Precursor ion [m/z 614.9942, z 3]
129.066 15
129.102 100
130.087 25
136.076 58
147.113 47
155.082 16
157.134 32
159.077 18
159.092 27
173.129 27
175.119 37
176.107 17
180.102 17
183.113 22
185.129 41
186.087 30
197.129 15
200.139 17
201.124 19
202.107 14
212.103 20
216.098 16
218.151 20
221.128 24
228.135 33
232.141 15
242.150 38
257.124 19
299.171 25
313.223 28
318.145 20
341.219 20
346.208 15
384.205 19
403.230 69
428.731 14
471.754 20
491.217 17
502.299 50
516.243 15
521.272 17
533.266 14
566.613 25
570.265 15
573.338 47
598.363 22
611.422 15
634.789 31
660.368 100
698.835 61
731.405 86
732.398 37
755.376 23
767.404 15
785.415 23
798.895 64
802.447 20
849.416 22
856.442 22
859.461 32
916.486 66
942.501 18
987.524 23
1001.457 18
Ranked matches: {"LAGVASAASGAAGGAASAVGGAAK": "99%"}
PTMs: none | Monoisotopic mass: 1841.9595 Da | Intensity explained: 58% | Residues whose order the peaks leave open: L1-A2, A5-G10, G21-A22
Interpreted peaks: 129.066 AG internal | 129.102 y1-H2O | 130.087 y1-NH3 | 147.113 y1 | 157.134 a2 | 159.077 AS internal | 185.129 b2 | 186.087 AGG internal | 200.139 y2-H2O | 201.124 y2-NH3 | 216.098 ASG internal | 218.151 y2 | 228.135 AGV internal | 242.150 b3 | 257.124 GAAG internal | 299.171 AGVA internal | 313.223 a4 | 341.219 b4 | 346.208 y4 | 403.230 y5 | 502.299 y6 | 521.272 y14-NH3^2 | 573.338 y7 | 660.368 y8 | 731.405 y9 | 767.404 b10-H2O | 785.415 b10 | 802.447 y10 | 859.461 y11 | 916.486 y12 | 987.524 y13

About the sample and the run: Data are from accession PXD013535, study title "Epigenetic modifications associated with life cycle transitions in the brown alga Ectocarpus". Material from Ectocarpus siliculosus was analysed. The sample: strain: Ec32; material: histones from isolated nuclei; extract: acid-extracted histones, SDS-PAGE gel band, protease digest. For digestion, trypsin was used. Fragmentation: HCD; instrument: Q Exactive HF-X.